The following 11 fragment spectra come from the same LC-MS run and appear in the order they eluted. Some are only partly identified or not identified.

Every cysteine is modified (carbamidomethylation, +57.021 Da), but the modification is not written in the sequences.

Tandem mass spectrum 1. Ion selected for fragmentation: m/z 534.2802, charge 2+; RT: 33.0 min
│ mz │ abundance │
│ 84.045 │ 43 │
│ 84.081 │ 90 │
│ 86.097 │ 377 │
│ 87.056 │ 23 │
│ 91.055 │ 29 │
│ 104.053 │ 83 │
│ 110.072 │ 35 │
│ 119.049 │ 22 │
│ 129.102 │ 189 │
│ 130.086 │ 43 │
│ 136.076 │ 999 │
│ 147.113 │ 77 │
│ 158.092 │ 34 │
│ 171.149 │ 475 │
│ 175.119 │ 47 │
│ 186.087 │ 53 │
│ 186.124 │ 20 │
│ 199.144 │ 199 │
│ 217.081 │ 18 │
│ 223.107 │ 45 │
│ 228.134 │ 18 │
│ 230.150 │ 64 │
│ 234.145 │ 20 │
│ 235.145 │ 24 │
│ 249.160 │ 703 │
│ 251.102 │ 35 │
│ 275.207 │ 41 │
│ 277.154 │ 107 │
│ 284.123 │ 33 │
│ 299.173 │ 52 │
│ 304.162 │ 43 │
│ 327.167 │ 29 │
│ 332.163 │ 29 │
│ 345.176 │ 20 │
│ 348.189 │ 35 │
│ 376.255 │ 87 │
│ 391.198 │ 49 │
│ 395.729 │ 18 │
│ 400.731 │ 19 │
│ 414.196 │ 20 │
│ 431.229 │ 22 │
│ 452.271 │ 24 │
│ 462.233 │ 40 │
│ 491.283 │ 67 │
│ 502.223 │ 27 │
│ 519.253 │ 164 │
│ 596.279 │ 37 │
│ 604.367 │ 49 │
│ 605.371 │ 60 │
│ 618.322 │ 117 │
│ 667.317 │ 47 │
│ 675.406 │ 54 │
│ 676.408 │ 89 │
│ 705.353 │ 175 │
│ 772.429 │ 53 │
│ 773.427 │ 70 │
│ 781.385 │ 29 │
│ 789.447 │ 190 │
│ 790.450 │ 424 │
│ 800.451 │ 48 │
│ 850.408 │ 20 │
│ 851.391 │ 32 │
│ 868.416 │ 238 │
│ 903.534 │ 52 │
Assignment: VVYSVGNNSK at M+1
Conf.: highly likely
Elemental formula: C46H75N13O16
Bond coverage: 8 of 9
Observed mass: 1066.546 Da (M+1 peak)
Labelled peaks: imm Y = 136.076; a2 = 171.149; y8 = 868.416; b2 = 199.144; y1-H2O = 129.102; y7 = 705.353; y5 = 519.253; y6 = 618.322; imm K-NH3 = 84.081; y1 = 147.113; internal-YS-CO = 223.107; y1-NH3 = 130.086; y4 = 462.233; internal-YS = 251.102; y3 = 348.189; y8-NH3 = 851.391; y5-NH3 = 502.223; imm N = 87.056; b4-H2O = 431.229; y2 = 234.145; y8-H2O = 850.408
Another precursor seems to contribute: YINAIDTKK, charge 2, m/z 533.30; its peaks: y2 = 275.207; b2 = 277.154; y3 = 376.255; b3 = 391.198; y4 = 491.283; y5 = 604.367; y6 = 675.406; y7 = 789.447

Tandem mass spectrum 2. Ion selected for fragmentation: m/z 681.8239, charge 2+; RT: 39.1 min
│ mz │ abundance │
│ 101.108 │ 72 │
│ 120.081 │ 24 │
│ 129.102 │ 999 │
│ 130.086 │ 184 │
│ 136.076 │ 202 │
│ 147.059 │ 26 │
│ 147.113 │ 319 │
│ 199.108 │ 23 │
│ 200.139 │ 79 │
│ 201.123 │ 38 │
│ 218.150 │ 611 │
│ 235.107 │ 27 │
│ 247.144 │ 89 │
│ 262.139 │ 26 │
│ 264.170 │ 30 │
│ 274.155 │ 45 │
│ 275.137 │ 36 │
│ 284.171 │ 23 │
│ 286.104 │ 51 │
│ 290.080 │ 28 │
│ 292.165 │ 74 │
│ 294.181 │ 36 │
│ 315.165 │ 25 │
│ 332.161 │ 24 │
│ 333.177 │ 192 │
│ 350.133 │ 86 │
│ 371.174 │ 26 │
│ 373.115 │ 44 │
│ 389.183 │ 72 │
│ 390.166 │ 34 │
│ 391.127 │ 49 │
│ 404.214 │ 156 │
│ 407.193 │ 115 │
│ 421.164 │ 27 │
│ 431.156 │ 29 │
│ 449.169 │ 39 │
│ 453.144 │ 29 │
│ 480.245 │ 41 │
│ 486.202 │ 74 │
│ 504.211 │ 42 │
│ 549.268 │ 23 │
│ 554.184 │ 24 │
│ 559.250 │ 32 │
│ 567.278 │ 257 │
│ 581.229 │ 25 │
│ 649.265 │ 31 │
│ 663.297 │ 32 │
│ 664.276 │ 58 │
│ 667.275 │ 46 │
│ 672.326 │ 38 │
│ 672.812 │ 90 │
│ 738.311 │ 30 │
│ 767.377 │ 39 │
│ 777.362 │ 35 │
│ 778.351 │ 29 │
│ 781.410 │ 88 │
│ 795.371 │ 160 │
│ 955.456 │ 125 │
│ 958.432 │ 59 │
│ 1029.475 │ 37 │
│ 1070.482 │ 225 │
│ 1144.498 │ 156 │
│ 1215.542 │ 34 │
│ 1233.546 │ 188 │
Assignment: no peptide assigned
Observed mass: 1361.633 Da

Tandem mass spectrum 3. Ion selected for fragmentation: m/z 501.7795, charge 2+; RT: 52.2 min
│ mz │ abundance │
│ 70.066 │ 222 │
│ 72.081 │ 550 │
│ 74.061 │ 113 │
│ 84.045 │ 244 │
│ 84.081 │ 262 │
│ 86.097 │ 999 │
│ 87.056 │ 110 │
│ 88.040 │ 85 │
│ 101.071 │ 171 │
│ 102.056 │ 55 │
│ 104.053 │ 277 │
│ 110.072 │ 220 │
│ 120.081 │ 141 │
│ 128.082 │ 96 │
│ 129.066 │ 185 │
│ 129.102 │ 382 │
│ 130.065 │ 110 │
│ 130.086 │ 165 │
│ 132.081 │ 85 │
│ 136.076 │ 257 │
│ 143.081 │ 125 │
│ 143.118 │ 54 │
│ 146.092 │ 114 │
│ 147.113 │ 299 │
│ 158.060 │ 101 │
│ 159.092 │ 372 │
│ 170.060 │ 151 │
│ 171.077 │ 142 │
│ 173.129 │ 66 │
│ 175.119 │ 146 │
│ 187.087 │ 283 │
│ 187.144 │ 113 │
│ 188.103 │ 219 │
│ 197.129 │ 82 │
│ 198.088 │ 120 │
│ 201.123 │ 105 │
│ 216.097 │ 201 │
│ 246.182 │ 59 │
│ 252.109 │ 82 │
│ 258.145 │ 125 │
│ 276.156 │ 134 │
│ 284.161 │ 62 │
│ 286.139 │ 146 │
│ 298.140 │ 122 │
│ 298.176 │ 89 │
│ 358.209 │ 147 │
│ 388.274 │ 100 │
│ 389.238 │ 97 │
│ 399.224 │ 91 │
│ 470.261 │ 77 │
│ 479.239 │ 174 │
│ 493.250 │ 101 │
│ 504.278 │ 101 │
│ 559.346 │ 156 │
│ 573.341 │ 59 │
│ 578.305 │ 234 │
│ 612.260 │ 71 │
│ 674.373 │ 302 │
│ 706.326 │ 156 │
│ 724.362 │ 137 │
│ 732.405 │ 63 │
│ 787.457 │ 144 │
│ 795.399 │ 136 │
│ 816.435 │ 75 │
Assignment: NTIDGLIEK
Conf.: highly likely
Elemental formula: C43H75N11O16
Bond coverage: 6 of 8
Source protein: Uridine phosphorylase (udp, D8DYI9)
Observed mass: 1001.544 Da
Labelled peaks: imm L/I = 86.097; y1-H2O = 129.102; y6 = 674.373; y1 = 147.113; imm K-NH3 = 84.081; imm E-H2O = 84.045; a2 = 188.103; b2 = 216.097; y1-NH3 = 130.086; y5 = 559.346; internal-IDG = 286.139; y7 = 787.457; y2 = 276.156; y2-H2O = 258.145; b2-H2O = 198.088; imm T = 74.061; a1 = 87.056; y3 = 389.238; internal-IDGL = 399.224; imm D = 88.040; imm E = 102.056

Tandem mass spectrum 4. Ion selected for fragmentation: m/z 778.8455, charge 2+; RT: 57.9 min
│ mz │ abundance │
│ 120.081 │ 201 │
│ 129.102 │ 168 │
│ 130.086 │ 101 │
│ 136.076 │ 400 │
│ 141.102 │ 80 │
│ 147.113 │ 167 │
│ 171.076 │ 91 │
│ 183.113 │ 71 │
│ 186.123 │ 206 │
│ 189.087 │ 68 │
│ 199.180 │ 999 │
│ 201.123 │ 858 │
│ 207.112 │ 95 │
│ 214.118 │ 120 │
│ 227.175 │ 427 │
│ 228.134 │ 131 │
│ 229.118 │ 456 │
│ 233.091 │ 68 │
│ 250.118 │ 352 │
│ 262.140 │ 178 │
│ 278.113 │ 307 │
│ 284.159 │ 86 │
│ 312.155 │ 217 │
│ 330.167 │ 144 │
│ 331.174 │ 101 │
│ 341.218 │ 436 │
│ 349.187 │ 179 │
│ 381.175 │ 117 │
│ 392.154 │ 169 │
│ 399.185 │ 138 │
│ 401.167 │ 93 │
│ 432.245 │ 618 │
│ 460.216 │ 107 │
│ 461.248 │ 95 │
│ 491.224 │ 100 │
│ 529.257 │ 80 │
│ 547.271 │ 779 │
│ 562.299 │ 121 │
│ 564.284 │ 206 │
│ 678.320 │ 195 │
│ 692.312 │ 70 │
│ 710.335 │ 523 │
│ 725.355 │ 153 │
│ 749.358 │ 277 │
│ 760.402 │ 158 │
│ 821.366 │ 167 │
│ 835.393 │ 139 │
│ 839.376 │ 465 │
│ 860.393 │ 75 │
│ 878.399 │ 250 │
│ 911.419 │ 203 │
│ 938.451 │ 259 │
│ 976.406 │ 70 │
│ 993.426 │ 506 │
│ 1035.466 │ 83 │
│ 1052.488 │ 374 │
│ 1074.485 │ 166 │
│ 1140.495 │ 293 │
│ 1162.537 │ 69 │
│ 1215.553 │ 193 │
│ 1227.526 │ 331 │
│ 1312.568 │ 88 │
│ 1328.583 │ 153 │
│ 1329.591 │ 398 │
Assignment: none found
Observed mass: 1555.676 Da
Part of the spectrum fits: KNYDNVTPTEVYADYTGASAR, charge 3, m/z 779.03; its peaks: y5 = 461.248; y7 = 725.355; b7 = 835.393; y9 = 911.419; y10 = 1074.485; b10 = 1162.537

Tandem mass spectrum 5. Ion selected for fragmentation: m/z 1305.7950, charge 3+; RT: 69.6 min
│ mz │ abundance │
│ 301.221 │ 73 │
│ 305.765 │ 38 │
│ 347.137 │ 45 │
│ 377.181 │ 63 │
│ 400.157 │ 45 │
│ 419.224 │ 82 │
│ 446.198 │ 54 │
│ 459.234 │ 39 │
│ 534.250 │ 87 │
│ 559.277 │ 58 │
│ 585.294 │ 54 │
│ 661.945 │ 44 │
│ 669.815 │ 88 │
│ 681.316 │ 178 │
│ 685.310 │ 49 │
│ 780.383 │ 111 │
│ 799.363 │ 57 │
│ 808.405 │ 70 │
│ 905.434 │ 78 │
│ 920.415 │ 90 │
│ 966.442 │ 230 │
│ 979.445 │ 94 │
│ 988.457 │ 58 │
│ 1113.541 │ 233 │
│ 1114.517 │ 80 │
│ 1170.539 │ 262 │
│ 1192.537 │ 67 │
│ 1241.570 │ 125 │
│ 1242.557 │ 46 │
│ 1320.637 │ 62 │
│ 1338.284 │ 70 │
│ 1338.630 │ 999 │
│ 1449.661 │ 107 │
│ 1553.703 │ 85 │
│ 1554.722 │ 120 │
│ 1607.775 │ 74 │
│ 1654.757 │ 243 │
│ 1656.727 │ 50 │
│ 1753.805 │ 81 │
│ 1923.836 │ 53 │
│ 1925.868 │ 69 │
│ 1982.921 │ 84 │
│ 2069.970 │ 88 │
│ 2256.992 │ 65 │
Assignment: not identified
Observed mass: 3914.363 Da

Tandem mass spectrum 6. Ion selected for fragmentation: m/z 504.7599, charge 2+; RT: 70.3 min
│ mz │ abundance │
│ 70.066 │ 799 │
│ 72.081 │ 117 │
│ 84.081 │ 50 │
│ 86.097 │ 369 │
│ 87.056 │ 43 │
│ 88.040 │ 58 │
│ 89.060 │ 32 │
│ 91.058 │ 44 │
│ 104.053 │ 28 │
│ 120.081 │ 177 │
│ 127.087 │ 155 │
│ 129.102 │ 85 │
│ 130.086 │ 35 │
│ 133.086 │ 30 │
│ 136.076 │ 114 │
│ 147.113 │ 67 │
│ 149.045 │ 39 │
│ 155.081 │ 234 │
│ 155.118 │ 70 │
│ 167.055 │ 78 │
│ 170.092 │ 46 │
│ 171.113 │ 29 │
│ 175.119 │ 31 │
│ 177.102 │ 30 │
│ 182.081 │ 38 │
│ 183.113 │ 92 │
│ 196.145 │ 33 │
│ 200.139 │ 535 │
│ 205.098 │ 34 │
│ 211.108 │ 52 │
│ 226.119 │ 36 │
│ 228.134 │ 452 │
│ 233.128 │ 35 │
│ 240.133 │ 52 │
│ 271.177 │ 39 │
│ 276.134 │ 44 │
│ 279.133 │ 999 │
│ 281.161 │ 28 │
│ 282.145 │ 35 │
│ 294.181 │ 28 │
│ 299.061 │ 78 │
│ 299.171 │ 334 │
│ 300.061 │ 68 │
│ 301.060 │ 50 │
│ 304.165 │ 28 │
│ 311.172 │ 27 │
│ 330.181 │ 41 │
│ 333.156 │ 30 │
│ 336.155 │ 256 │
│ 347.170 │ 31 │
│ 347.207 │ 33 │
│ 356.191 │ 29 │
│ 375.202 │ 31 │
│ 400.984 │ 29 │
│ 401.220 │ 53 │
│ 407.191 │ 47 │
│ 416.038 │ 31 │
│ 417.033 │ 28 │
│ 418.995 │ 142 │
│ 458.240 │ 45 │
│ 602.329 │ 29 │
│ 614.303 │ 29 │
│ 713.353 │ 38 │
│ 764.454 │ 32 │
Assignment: unknown
Observed mass: 1007.505 Da

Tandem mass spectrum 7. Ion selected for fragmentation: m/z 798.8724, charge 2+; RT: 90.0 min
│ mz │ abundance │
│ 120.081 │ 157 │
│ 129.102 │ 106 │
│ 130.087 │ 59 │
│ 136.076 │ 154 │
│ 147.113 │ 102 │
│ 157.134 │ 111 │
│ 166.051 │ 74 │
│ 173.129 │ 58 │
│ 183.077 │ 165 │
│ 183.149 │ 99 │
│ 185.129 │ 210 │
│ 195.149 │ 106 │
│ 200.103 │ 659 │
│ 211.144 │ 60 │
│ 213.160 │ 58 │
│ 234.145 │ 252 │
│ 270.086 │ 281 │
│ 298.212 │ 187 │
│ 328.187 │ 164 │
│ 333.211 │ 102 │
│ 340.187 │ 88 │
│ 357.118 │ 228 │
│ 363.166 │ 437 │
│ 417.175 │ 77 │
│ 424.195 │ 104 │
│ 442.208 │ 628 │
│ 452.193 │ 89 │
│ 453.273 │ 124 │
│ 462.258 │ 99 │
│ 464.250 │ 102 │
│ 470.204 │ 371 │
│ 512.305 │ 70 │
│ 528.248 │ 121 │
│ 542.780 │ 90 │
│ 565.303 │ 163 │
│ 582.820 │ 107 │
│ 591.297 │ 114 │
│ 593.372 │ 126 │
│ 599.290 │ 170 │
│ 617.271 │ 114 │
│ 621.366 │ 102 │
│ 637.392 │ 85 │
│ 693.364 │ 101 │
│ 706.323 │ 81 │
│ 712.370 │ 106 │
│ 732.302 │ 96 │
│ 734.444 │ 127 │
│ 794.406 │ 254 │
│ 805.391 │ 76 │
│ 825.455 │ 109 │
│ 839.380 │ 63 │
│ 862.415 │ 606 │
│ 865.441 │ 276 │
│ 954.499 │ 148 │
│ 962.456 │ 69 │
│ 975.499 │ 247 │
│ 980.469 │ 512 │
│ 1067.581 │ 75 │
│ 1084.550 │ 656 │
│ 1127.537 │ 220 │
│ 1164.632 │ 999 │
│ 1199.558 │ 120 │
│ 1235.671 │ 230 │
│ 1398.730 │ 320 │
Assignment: KMLEDIYSFYCK
Conf.: about even
Observed mass: 1595.730 Da
Labelled peaks: b8 = 980.469; y3 = 470.204; b9 = 1127.537; imm F = 120.081; imm Y = 136.076; y4 = 617.271; y1-H2O = 129.102; b6-H2O = 712.370; y1 = 147.113; y3-H2O = 452.193; b8-H2O = 962.456; y1-NH3 = 130.087
Another precursor seems to contribute: AQYAPIELIASYMK, charge 2, m/z 799.42; its peaks: b2 = 200.103; b3 = 363.166; y4 = 528.248; y9 = 1067.581; y10 = 1164.632; y12 = 1398.730

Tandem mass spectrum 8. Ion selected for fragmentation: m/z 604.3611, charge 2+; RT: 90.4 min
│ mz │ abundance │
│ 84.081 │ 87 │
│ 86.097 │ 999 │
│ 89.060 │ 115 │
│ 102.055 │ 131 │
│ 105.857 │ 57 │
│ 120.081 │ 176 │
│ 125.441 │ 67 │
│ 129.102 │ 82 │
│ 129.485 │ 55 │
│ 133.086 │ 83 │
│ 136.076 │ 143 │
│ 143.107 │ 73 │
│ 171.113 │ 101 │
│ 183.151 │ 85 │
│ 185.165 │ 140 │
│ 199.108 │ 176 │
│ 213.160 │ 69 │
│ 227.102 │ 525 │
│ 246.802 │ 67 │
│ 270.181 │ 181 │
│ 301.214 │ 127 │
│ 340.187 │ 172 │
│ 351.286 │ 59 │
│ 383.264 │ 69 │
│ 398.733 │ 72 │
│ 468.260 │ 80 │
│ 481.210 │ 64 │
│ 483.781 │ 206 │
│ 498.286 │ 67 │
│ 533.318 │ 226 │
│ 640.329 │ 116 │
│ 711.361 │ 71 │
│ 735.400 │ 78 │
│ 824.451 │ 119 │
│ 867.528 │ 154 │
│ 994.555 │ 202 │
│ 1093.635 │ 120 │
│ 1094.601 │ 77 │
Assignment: none found
Observed mass: 1206.708 Da

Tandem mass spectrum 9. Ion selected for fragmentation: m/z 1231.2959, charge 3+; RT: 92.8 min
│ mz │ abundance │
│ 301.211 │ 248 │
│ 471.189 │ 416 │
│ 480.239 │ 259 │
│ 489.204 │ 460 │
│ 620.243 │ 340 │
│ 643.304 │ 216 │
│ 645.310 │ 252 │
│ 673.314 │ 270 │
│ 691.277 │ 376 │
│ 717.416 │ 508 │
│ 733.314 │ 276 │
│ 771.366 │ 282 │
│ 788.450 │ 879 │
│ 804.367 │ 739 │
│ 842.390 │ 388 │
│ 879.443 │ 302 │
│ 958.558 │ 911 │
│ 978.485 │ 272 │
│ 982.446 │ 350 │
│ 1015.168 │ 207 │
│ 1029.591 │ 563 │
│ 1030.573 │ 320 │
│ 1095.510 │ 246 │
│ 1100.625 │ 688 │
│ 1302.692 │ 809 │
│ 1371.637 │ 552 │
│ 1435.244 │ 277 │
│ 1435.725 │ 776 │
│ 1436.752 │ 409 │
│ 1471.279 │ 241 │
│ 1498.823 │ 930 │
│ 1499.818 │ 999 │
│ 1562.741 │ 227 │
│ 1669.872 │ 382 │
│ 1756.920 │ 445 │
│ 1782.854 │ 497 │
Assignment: no reliable match
Observed mass: 3690.866 Da

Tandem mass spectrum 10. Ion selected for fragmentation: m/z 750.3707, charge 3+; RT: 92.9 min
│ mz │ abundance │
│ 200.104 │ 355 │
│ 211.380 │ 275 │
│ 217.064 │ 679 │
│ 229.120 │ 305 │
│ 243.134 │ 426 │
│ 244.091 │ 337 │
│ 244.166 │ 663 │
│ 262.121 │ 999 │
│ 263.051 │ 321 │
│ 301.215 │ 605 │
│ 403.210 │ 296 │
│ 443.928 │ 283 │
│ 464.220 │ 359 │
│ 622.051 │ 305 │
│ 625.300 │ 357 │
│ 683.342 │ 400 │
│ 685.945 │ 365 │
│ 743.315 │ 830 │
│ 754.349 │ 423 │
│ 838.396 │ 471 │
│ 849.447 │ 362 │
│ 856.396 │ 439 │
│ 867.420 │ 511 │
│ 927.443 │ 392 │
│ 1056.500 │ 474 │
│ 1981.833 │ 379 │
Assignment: unidentified
Observed mass: 2248.090 Da

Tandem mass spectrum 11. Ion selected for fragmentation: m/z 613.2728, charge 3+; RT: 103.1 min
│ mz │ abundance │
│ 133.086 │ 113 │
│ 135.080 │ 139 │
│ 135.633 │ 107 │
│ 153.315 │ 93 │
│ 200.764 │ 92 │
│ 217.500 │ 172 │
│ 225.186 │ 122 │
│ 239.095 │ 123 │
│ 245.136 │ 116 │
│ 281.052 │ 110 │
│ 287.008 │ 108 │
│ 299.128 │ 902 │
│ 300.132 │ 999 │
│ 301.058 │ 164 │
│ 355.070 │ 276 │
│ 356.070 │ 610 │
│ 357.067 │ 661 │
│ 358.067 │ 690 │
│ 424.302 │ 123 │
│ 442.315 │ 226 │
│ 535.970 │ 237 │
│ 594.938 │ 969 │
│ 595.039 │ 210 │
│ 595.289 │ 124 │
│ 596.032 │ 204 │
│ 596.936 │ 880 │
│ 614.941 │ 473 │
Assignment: no reliable match
Observed mass: 1836.797 Da

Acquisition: Sampled organism(s): Segatella baroniae B14. Experimental condition: strain: B14; material: cells; medium: M2-B. The peptides result from digestion with trypsin. The measurements used Q Exactive HF as the mass spectrometer and HCD for fragmentation.